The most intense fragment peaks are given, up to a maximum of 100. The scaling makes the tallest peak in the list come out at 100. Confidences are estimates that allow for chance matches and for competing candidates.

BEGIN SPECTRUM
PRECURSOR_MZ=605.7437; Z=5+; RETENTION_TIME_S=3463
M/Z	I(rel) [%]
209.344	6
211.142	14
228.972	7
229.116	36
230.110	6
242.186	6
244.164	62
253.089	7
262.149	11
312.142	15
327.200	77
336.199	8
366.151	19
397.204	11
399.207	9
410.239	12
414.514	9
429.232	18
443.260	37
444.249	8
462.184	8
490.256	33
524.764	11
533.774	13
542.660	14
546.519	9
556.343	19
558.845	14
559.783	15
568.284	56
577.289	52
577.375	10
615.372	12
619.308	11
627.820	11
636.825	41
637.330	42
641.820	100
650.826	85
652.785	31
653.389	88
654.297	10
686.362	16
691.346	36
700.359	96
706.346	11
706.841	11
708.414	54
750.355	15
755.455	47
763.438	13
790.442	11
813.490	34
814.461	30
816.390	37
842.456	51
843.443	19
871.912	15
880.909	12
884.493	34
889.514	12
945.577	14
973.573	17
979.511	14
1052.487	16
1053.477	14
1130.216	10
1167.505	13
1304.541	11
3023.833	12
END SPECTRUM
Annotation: b11-H2O++ 641.820, b12++ 700.359, y6 653.389, b11++ 650.826, y6++ 327.200, y2 244.164, b10-H2O++ 568.284, y13++ 708.414, b10++ 577.289, b7 842.456, y4 443.260, b12-H2O++ 691.346, y15++ 813.490, b8++ 490.256, a7 814.461, y5 556.343, internal PL 211.142, y10++ 558.845, b8 979.511, y15+++ 542.660, b9++ 533.774, internal PLAQ 410.239, y8 889.514, internal PLGE 397.204, y7 790.442, b9-H2O++ 524.764, internal VVH 336.199, internal LK 242.186
Rank 1: DMVRINLHSSFVPLGELKVVHPLAQPK
Estimated probability: 0.99
PTMs: none
Elemental formula: C138H226N38O36S
Precursor mass error: +2.6 ppm
Explained intensity: 60%
Backbone bonds with an ion: 14 of 26
Source protein: Pro-epidermal growth factor (EGF, P01133)
Protein positions: 279-305
Stretches of unproven order: D1-L7, P13-L14, G15-L17, K18-V19, A24-Q25, P26-K27

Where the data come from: Sampled organism(s): Homo sapiens. The sample: material: urine; method: MStern blot, Q Exactive, 75 min gradient, DDA. The protease here was trypsin. Fragmentation: HCD.